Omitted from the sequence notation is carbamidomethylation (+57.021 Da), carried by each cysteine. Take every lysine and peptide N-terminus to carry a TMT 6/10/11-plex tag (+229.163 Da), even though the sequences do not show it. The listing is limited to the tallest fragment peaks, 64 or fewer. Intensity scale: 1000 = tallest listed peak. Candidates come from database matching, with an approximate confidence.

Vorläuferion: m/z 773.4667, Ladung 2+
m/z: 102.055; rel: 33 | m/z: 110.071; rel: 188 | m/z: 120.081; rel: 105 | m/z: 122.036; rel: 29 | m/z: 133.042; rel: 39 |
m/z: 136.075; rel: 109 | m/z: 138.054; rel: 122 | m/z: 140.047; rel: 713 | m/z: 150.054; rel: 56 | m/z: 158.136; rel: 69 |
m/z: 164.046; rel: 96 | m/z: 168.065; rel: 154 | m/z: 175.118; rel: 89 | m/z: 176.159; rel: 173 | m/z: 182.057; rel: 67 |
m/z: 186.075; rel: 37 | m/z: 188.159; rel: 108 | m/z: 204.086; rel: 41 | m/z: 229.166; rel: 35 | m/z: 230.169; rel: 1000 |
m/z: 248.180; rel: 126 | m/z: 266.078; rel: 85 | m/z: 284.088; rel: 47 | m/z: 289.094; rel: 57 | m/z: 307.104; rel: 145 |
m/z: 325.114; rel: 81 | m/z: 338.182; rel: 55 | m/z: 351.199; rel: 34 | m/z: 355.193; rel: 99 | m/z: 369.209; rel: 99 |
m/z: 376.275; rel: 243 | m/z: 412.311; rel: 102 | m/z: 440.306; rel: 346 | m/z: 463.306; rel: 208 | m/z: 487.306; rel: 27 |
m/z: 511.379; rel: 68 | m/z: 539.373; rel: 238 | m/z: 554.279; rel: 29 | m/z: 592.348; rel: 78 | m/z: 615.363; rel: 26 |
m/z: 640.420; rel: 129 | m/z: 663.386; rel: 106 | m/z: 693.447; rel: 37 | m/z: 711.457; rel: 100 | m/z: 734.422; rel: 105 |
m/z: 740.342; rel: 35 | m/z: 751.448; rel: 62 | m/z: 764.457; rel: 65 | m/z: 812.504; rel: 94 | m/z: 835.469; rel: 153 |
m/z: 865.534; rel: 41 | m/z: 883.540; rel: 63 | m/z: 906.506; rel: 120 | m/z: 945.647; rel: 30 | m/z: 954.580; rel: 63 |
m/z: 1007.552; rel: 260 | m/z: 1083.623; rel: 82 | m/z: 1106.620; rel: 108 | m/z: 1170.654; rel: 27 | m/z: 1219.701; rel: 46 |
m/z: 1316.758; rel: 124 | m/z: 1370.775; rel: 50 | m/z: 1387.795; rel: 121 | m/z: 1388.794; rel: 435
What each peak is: 376.275 -> y1 +K, 463.306 -> y2 +S, 592.348 -> y3 +E, 663.386 -> y4 +A, 734.422 -> y5 +A, 835.469 -> y6 +T, 906.506 -> y7 +A, 1007.552 -> y8 +T, 1106.620 -> y9 +V, 1219.701 -> y10 +L, 440.306 -> b2 +PL, 539.373 -> b3 +V, 640.420 -> b4 +T, 711.457 -> b5 +A, 812.504 -> b6 +T, 883.540 -> b7 +A, 954.580 -> b8 +A, 1083.623 -> b9 +E, 1170.654 -> b10 +S, 693.447 -> b5-H2O, 865.534 -> b7-H2O, 412.311 -> a2, 511.379 -> a3, 764.457 -> precursor-H2O++, 102.055 -> immonium E, 230.169 -> intact tag
Proposed peptide: PLVTATAAESK
Assignment confidence: 99%
Molecular formula: C63[13C]8H122N14[15N]2O21; Calculated monoisotopic mass: 1544.9180 Da; Share of listed intensity explained: 49%; Cleavages seen: 10 of 10; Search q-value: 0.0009; From protein: PX domain-containing protein (NEMVEDRAFT_v1g247042, A7SS20); Organism: Nematostella vectensis; Observed mass: 1544.919 Da; Residues the ladder does not order: none

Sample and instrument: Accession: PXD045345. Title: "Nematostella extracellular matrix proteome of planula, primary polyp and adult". Sample organism: Nematostella vectensis. The sample: material: decellularized mesoglea (extracellular matrix). Enzyme used for proteolysis: trypsin. The mass spectrometer was Q Exactive.